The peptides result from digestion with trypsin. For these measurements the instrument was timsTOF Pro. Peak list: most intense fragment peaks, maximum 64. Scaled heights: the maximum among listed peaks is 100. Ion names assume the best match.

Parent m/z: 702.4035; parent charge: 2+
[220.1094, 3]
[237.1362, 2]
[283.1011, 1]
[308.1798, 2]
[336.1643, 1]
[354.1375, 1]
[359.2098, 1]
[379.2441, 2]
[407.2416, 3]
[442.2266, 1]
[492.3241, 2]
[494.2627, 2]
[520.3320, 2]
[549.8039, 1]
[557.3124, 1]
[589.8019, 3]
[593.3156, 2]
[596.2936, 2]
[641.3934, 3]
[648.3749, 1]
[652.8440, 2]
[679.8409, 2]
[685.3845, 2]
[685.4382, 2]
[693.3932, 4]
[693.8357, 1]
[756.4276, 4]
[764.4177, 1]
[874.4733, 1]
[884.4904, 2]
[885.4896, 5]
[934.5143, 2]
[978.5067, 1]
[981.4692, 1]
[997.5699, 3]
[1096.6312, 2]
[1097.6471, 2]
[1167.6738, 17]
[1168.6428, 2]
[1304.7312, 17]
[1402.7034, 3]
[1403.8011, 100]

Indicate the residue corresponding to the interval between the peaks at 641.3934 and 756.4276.
The distance between the peaks is 115.0342, which fits the residue mass of aspartate (D), 115.0269.

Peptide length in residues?
It has 13 residues.

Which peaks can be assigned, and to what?
y(6) (641.39), y(7) +D (756.43), y(8) +Q (884.49), y(9) +L (997.57), y(10) +V (1096.63), y(11) +A (1167.67), y(12) +H (1304.73), b(2) +VH (237.14), b(4) +AV (407.24), b(5) +L (520.33), b(6) +Q (648.37), a(4) (379.24), prec-H2O++ (693.39), prec (1403.80)

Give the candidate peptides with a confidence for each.
VHAVLQDLGLNPK (secure)

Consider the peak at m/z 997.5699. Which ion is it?
m/z: 997.5699 | Ion: y(9) | Description: the last 9 residues (LQDLGLNPK), charge 1+